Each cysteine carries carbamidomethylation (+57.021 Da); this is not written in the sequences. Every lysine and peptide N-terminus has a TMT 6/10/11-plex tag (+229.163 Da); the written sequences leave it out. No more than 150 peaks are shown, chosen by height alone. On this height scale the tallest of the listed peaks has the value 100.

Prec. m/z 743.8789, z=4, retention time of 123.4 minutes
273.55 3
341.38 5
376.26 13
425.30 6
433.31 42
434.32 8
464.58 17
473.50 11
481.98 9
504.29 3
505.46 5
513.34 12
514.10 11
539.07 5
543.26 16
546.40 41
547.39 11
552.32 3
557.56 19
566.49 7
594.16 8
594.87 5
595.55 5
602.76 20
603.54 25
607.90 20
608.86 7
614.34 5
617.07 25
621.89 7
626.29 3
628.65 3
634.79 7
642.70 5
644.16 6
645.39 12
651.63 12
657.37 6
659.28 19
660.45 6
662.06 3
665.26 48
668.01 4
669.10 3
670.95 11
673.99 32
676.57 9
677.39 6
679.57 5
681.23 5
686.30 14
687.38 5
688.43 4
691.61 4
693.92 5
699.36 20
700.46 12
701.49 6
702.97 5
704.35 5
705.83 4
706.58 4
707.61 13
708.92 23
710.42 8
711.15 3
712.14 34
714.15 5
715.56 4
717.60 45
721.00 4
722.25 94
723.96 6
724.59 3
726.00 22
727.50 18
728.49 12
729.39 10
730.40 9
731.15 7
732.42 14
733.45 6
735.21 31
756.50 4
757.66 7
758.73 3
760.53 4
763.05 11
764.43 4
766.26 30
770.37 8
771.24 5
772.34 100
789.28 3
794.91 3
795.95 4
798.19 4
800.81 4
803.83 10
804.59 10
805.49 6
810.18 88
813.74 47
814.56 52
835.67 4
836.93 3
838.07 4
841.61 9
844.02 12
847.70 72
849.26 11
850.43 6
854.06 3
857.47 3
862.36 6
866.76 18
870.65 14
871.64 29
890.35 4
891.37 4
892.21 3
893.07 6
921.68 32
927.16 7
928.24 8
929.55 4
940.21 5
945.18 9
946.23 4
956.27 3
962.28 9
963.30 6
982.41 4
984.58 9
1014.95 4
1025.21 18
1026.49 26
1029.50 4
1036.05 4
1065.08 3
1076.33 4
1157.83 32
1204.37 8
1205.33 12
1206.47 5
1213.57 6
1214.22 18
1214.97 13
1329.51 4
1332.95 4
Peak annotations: y(1) = 376.26; y(2) = 433.31; y(2) iso1 = 434.32; b(6)^2 = 473.50; y(12)^3 = 543.26; y(3) = 546.40; y(3) iso1 = 547.39; b(8)^2 = 617.07; y(4) = 659.28; y(4) iso1 = 660.45; b(9)^2 = 673.99; b(10)^2 = 722.25; b(17)^3 = 772.34; y(12)^2 = 813.74; b(12)-18^2 = 844.02; b(19)^3 = 847.70; y(14)^2 = 921.68; b(17)^2 = 1157.83; b(18)^2 = 1214.22
Best match: HNEAYTWTNPTCCVHNVIIGK
Match confidence: very strong, 99%
Calculated mass: 2971.4839 Da
Explained intensity: 33%
Cleavages seen: 9 of 20
Precursor neutral mass: 2971.486 Da

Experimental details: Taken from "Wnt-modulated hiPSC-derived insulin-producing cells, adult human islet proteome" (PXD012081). The biological material was derived from Homo sapiens. Recorded for this sample: run type: fraction series; material: hiPSC-derived pancreatic endocrine cells and adult pancreatic islets (mixed in TMT pool); extract: basic pH reversed-phase peptide fraction. Digestion was done with trypsin. Note that the data were acquired on Orbitrap Fusion with CID fragmentation. MS2 resolution: low (0.5 m/z tolerance).